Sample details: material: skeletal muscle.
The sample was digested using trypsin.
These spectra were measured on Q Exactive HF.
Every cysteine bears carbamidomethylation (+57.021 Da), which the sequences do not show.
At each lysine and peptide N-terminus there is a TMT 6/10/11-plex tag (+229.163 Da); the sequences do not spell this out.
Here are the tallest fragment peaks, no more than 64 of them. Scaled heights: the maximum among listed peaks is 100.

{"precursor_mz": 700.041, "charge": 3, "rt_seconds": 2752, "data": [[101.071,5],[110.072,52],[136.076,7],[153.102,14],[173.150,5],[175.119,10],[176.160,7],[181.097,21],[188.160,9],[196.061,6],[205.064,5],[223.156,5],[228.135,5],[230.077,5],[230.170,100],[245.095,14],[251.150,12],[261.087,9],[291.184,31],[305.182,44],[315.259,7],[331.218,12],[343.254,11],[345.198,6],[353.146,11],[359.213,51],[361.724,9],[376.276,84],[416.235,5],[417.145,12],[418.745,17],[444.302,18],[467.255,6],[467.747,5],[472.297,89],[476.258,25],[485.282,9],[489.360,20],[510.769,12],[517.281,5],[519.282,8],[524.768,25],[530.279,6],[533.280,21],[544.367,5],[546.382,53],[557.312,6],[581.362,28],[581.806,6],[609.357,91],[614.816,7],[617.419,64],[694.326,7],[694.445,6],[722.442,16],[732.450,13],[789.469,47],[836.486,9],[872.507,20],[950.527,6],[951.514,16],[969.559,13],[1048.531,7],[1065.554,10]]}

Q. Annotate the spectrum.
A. 376.276 (y1 +K) | 489.360 (y2 +L) | 546.382 (y3 +G) | 617.419 (y4 +A) | 732.450 (y5 +D) | 789.469 (y6 +G) | 517.281 (y8^2 +PM[+15.9949]) | 359.213 (b1 +E) | 472.297 (b2 +L) | 609.357 (b3 +H) | 305.182 (b3^2) | 722.442 (b4 +L) | 361.724 (b4^2) | 836.486 (b5 +N) | 418.745 (b5^2) | 951.514 (b6 +D) | 476.258 (b6^2) | 1065.554 (b7 +N) | 533.280 (b7^2) | 581.806 (b8^2 +P) | 872.507 (y7-64) | 969.559 (y8-64) | 485.282 (y8-64^2) | 467.255 (b6-18^2) | 467.747 (b6-17^2) | 1048.531 (b7-17) | 524.768 (b7-17^2) | 331.218 (a1) | 444.302 (a2) | 581.362 (a3) | 694.445 (a4) | 205.064 (M[+15.9949]G internal) | 223.156 (LH-28 internal) | 228.135 (LN internal) | 230.077 (ND internal) | 245.095 (PM[+15.9949] internal) | 251.150 (LH internal) | 417.145 (PM[+15.9949]GD internal) | 110.072 (H immonium) | 230.170 (whole tag)

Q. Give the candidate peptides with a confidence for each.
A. ELHLNDNPM[+15.9949]GDAGLK
Confidence in the match: secure, 99%

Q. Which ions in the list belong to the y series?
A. y1, y2, y3, y4, y5, y6 and y8.

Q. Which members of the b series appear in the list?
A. b1, b2, b3, b4, b5, b6, b7 and b8.